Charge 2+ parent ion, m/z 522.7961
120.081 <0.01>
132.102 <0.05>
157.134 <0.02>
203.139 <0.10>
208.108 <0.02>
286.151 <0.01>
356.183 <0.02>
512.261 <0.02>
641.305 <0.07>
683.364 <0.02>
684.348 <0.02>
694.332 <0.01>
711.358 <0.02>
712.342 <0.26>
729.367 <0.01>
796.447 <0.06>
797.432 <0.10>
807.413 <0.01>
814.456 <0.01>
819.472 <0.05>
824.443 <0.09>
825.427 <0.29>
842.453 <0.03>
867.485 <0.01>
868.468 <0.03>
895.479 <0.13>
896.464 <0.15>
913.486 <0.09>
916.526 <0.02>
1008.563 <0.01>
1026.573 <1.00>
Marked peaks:
mz,ion
120.08,immonium F
132.10,y1
203.14,y2
208.11,b2-H2O
286.15,int(RE)
356.18,b6-H2O^2
512.26,b4-NH3
641.31,b5-NH3
711.36,b6-H2O
712.34,b6-NH3
729.37,b6
814.46,a7
819.47,y7
824.44,b7-H2O
825.43,b7-NH3
842.45,b7
895.48,b8-H2O
896.46,b8-NH3
913.49,b8
916.53,y8
Leading candidate: QPFREAIAL
Confidence: secure
Could also be: -
PTMs: none
Error: +1.2 ppm
Backbone bonds with an ion: 5 of 8
Protein match: HUWE1-associated protein modifying stress responses 1 (HAPSTR1, Q14CZ0)
Location: 185-193
Organism: Homo sapiens
Neutral mass: 1043.578 Da

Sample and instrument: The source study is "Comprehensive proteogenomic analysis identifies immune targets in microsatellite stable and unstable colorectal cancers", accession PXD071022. The biological material was derived from Homo sapiens. Sample details: material: primary tumor tissue (rectum); clinical group: rectum adenocarcinoma; extract: HLA class I peptides (W6/32 immunoprecipitation). Digestion enzyme: none used. Spectra from Orbitrap Ascend.